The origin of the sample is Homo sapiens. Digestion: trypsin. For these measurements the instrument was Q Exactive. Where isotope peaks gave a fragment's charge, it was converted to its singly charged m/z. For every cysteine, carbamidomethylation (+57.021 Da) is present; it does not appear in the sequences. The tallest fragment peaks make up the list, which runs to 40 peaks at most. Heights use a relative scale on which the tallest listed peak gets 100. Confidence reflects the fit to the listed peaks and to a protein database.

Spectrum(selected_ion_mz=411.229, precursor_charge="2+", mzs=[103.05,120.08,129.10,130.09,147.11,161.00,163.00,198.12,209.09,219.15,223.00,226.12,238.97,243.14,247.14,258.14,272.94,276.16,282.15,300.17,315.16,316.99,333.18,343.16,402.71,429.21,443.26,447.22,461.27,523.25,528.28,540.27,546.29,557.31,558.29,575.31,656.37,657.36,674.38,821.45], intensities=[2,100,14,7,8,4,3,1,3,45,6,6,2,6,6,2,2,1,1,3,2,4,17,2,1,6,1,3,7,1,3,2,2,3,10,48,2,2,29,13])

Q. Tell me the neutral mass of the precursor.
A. By the relation M = (m/z − 1.00728) × 2, M is 820.443 Da.

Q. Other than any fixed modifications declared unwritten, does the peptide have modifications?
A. No, there is none to report.

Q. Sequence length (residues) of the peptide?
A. Residues: 7.

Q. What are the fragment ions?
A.
- 120.08: imm F
- 575.31: y5
- 219.15: a2
- 674.38: y6
- 333.18: y3
- 129.10: y1-H2O
- 821.45: p
- 558.29: y5-NH3
- 147.11: y1
- 130.09: y1-NH3
- 461.27: y4
- 429.21: int NKGE
- 247.14: b2
- 243.14: int NK
- 557.31: y5-H2O
- 300.17: int NKG
- 657.36: y6-NH3
- 258.14: y2-H2O
- 656.37: y6-H2O
- 315.16: y3-H2O
- 443.26: y4-H2O
- 276.16: y2
- 402.71: p-NH3++

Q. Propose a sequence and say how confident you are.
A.
1) FVNKGEK (high, 99%)